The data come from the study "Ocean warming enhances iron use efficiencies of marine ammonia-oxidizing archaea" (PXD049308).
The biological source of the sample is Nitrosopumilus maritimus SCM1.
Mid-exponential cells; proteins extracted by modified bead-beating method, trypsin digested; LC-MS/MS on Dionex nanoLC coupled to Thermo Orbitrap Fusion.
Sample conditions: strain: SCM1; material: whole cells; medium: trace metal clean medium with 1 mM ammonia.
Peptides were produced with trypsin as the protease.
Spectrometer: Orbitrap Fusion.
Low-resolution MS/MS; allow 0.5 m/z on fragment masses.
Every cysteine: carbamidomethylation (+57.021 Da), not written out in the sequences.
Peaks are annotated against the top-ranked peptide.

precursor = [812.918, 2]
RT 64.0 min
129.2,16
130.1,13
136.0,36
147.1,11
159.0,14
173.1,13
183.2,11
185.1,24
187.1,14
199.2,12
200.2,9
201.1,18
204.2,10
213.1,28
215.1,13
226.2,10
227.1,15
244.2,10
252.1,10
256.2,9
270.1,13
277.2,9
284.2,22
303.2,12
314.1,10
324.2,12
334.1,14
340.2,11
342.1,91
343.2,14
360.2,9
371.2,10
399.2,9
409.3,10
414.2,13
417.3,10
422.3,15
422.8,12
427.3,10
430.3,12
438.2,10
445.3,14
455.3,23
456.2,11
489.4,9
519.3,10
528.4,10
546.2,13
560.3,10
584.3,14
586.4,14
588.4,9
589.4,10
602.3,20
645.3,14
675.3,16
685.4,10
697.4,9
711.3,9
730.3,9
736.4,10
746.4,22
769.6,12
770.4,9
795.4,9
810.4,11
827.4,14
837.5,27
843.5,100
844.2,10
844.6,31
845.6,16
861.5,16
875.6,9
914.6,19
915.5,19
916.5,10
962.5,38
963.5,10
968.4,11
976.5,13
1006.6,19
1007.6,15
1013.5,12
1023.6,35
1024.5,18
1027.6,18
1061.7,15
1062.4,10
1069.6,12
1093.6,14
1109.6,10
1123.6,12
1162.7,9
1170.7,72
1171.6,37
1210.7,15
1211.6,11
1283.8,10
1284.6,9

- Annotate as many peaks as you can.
  y1-H2O 129.2 | y1 147.1 | imm W 159.0 | a2 185.1 | b2 213.1 | a3 314.1 | b3-H2O 324.2 | b3 342.1 | a4 427.3 | b4 455.3 | b5-H2O 584.3 | y5 589.4 | b5 602.3 | y6 736.4 | y7 837.5 | y8-NH3 1006.6 | y8-NH3+i 1007.6 | y8 1023.6 | y8+i 1024.5 | y9 1170.7 | y9+i 1171.6 | y10 1283.8 | y10+i 1284.6

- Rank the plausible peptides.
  {"DPEIFWTFLESLK": "99%"}

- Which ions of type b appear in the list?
  b2, b3, b4 and b5.